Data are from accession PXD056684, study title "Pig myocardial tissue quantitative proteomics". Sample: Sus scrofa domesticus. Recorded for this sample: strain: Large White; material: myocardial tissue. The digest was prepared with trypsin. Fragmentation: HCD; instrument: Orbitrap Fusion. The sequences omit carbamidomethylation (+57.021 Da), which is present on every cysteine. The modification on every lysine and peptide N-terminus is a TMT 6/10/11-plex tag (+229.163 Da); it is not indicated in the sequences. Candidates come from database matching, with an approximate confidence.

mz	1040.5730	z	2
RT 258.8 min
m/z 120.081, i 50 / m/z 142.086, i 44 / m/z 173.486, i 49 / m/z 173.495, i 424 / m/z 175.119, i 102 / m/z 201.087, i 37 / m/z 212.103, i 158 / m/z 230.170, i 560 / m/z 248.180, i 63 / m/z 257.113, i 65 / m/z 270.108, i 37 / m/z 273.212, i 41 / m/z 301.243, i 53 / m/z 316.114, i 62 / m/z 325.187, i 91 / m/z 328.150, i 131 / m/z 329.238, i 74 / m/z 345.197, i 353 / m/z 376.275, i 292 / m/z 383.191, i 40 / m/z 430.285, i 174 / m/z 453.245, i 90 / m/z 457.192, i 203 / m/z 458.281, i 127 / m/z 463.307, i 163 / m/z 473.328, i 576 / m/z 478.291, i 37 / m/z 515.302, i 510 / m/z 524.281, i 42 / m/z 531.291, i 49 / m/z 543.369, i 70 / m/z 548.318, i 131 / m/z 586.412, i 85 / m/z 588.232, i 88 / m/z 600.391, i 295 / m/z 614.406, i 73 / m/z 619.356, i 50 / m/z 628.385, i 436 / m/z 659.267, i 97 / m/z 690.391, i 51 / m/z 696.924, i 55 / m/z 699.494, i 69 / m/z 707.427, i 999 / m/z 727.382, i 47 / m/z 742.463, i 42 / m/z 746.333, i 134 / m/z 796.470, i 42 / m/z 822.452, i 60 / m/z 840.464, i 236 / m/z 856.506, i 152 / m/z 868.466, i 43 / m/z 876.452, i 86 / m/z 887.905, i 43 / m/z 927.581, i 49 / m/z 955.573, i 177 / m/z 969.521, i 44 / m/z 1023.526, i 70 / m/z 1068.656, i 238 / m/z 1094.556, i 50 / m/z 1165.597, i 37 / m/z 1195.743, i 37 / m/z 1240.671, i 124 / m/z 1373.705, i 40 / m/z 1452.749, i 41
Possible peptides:
* DIGLPN(+0.98)GLTFDPFSK	0.98
Bonds covered: 10 of 14 | Order not fixed by the main ion series: P5-N6, G7-T9, P12-F13
Ions assigned: imm F (120.081); tag ion (230.170); PN(+0.98)G internal (270.108); b1 (345.197); y1 (376.275); GLPN(+0.98) internal (383.191); a2 (430.285); b2 (458.281); y2 (463.307); b3 (515.302); a4 (600.391); b4 (628.385); y4 (707.427); y5 (822.452); b6 (840.464); y14++ (868.466); y6 (969.521); y9 (1240.671); b11 (1373.705); y11 (1452.749)